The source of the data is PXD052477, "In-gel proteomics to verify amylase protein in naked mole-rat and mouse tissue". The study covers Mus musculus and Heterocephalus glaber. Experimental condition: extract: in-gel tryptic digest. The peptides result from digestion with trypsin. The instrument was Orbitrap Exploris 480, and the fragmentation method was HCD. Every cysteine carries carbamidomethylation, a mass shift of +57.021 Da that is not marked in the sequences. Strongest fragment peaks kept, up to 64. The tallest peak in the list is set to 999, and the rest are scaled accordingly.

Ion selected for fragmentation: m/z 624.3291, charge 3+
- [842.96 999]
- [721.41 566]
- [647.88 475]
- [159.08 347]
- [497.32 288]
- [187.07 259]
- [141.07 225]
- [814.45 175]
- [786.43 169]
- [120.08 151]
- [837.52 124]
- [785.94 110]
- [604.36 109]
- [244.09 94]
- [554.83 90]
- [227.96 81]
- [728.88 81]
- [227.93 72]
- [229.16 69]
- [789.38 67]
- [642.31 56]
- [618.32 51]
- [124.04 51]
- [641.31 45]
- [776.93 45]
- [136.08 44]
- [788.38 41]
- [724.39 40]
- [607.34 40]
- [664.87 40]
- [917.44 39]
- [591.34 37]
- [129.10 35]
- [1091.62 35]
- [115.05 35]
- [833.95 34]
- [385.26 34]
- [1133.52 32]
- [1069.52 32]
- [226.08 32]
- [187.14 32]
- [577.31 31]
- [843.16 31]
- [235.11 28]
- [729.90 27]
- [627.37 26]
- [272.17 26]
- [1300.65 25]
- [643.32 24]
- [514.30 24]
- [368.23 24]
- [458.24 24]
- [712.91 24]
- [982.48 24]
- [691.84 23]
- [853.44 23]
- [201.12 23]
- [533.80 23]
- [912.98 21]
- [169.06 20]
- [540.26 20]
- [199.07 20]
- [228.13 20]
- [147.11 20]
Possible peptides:
- GEGGEFSVDRPIIERPI 50%
- GEGGEFSVDRPIIERPL 50%
Precursor neutral mass: 1869.965 Da
Ions assigned (best match): int GG at 115.05, imm(F) at 120.08, a2 at 159.08, b2-H2O at 169.06, b2 at 187.07, b3-H2O at 226.08, y2 at 229.16, int FS at 235.11, b3 at 244.09, y3-NH3 at 368.23, y3 at 385.26, int SVDR at 458.24, y8^2+ at 497.32, y4 at 514.30, y9^2+ at 554.83, y10^2+ at 604.36, precursor-H2O^3+ at 618.32, y11^2+ at 647.88, y12-NH3^2+ at 712.91, y12^2+ at 721.41, y13-H2O^2+ at 776.93, y13^2+ at 785.94, y14^2+ at 814.45, y15-H2O^2+ at 833.95, y7 at 837.52, y15^2+ at 842.96, y9-NH3 at 1091.62